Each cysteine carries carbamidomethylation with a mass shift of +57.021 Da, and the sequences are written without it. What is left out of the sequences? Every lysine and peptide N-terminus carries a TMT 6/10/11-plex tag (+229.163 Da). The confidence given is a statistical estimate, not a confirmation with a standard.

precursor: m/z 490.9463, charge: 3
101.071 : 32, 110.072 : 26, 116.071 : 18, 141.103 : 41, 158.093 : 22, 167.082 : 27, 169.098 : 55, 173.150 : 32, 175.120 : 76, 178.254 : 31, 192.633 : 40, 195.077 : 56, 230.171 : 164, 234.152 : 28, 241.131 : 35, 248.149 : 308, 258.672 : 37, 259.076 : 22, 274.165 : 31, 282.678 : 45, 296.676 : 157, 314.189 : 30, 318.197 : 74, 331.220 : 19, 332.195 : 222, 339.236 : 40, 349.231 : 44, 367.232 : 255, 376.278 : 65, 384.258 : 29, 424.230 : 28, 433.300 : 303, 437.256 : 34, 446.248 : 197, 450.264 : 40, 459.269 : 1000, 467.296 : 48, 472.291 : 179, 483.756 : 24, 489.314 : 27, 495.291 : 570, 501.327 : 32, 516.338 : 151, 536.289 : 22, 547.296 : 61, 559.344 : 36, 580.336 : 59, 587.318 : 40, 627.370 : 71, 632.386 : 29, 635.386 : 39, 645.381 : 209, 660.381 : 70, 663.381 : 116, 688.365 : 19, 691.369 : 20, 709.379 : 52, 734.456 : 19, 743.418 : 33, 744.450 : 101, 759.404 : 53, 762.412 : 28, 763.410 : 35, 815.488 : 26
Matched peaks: y1 +K (376.278), y2 +G (433.300), y3 +M(ox) (580.336), y4 +E (709.379), b1 +H (367.232), b2 +Q (495.291), b2(2+) (248.149), b3(2+) +P (296.676), b4 +A (663.381), b4(2+) (332.195), b6(2+) +VE (446.248), y3-64 (516.338), y4-64 (645.381), y4-18 (691.369), y5-64 (744.450), y6-64 (815.488), a1 (339.236), a2 (467.296), a4 (635.386), internal PA-28 (141.103), internal PA (169.098), imm. Q (101.071), imm. H (110.072), tag ion (230.171)
Best candidate: HQPAVEM(ox)GK
Confidence: 99%
Mods: oxidation on M7
Molecular formula: C58[13C]8H109N15[15N]2O18S
Theoretical neutral mass: 1469.8066 Da
Bonds covered: 8 of 8
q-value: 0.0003
From protein: Glucose-6-phosphate isomerase (pgi, B8G1G1)
Protein positions: 447-455
Species: Desulfitobacterium hafniense
Precursor neutral mass: 1469.817 Da
Peptide ends: one end was not made by the enzyme
Residues whose order the peaks leave open: none

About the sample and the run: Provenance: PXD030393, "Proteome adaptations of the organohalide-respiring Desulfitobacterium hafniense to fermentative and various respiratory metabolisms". The sample was taken from Desulfitobacterium hafniense DCB-2. Experimental condition: strain: DCB-2; material: cells; extract: OFF-Gel peptide fraction; fraction: 09. For digestion, trypsin was used. The instrument was Orbitrap Fusion Lumos, and the fragmentation method was HCD.